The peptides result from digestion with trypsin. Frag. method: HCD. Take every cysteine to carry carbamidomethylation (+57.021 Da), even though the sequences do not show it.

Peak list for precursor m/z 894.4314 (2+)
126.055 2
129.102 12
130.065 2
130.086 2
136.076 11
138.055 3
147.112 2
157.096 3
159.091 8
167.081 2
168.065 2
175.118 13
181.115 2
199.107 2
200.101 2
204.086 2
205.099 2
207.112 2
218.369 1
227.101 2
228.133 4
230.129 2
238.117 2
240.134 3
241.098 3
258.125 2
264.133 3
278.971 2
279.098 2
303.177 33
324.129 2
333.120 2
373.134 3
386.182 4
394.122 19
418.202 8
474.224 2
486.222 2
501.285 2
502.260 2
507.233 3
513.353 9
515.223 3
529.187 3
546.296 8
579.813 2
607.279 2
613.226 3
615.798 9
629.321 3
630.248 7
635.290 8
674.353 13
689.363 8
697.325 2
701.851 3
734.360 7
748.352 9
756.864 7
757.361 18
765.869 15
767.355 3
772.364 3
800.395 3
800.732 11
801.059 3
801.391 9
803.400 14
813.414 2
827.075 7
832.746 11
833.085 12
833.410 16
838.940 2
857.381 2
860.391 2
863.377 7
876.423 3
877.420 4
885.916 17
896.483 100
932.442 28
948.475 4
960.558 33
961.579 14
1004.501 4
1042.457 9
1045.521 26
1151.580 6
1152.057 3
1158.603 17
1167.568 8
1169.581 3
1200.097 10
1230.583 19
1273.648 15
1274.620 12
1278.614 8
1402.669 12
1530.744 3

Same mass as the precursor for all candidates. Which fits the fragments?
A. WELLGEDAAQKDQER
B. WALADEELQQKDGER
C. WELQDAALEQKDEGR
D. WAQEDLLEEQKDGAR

D
Matching the b and y ions to the spectrum gives 3 for A, 5 for B, 3 for C and 20 for D.

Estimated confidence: 99%
Assignments:
mz,ion
175.118,y1
303.177,y3
418.202,y4
546.296,y5
674.353,y6
803.400,y7
932.442,y8
1045.521,y9
1158.603,y10
579.813,y10^2
1273.648,y11
1402.669,y12
701.851,y12^2
1530.744,y13
765.869,y13^2
801.391,y14^2
258.125,b2
386.182,b3
515.223,b4
630.248,b5
756.864,y13-H2O^2
757.361,y13-NH3^2
613.226,b5-NH3
230.129,a2
885.916,prec-NH3^2
373.134,QED internal
159.091,imm W